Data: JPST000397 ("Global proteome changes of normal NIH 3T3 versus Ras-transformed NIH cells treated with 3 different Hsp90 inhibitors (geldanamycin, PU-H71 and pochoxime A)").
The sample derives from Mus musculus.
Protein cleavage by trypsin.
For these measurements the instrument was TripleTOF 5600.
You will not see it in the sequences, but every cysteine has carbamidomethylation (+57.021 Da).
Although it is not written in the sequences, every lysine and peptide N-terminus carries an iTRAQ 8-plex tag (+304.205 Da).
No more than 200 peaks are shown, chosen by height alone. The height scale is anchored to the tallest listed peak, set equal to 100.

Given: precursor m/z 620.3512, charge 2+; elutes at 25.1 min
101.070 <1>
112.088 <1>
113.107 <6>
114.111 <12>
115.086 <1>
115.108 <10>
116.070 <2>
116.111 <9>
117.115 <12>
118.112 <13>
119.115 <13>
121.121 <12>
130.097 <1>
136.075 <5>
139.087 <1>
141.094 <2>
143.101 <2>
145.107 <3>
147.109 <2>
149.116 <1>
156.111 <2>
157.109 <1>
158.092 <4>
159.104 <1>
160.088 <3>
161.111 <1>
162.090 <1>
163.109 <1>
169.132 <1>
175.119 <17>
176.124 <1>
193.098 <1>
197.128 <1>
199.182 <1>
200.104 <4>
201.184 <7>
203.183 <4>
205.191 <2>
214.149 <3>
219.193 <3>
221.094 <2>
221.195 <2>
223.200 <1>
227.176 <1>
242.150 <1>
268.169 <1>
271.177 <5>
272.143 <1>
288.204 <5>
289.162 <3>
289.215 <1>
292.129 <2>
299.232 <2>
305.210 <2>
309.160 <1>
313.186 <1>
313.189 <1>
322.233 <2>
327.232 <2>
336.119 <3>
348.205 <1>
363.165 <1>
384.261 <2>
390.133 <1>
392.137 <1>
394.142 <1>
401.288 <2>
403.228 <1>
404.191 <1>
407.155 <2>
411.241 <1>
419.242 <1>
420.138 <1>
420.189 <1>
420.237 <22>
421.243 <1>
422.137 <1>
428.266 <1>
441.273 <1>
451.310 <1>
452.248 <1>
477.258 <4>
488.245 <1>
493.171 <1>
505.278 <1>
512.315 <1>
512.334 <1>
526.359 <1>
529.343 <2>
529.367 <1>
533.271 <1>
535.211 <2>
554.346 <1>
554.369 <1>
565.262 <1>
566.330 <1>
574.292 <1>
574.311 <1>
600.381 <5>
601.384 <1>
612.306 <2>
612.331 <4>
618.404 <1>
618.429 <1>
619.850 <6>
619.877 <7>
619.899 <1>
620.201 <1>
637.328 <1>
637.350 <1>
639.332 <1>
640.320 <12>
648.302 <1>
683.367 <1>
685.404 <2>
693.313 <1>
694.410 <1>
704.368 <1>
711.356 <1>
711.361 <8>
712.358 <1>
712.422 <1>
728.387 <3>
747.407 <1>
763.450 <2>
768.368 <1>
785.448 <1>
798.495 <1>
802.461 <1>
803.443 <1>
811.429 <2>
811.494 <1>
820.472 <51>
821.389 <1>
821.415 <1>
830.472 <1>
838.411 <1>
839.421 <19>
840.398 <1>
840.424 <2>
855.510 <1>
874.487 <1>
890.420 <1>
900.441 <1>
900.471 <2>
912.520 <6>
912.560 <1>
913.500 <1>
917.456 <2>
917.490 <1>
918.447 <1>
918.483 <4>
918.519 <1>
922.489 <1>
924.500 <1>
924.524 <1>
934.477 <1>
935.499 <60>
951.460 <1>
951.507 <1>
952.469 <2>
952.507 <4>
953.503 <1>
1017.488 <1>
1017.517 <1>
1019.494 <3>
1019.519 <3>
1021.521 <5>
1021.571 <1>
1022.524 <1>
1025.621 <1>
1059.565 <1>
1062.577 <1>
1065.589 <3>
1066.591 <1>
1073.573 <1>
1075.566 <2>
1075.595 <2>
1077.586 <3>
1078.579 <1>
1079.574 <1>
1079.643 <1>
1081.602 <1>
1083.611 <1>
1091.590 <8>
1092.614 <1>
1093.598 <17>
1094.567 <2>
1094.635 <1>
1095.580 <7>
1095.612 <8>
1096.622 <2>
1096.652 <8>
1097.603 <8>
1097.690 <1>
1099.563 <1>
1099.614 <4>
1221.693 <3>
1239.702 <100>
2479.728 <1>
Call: DGYAQILR
Confidence in the match: almost certain
Not ruled out: none
Modifications: only the fixed ones
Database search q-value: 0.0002
Species: Mus musculus
Ion assignments: 175.119 is y1; 288.204 is y2; 401.288 is y3; 529.343 is y4; 600.381 is y5; 763.450 is y6; 820.472 is y7; 420.237 is b1; 477.258 is b2; 640.320 is b3; 711.361 is b4; 839.421 is b5; 952.507 is b6; 1065.589 is b7; 157.109 is y1-H2O; 158.092 is y1-NH3; 271.177 is y2-NH3; 384.261 is y3-NH3; 512.315 is y4-NH3; 803.443 is y7-NH3; 821.415 is b5-H2O; 934.477 is b6-H2O; 612.331 is a3; 683.367 is a4; 811.429 is a5; 1239.702 is parent; 292.129 is int GYA; 313.186 is int AQI; 363.165 is int YAQ; 420.189 is int GYAQ; 101.070 is imm(Q); 112.088 is imm(R-NH3); 136.075 is imm(Y); 305.210 is whole tag; 113.107 is reporter; 114.111 is reporter; 115.108 is reporter; 116.111 is reporter; 117.115 is reporter; 118.112 is reporter; 119.115 is reporter; 121.121 is reporter; 176.124 is y1 isotope; 421.243 is b1 isotope; 601.384 is y5 isotope; 840.424 is b5 isotope; 953.503 is b6 isotope; 1066.591 is b7 isotope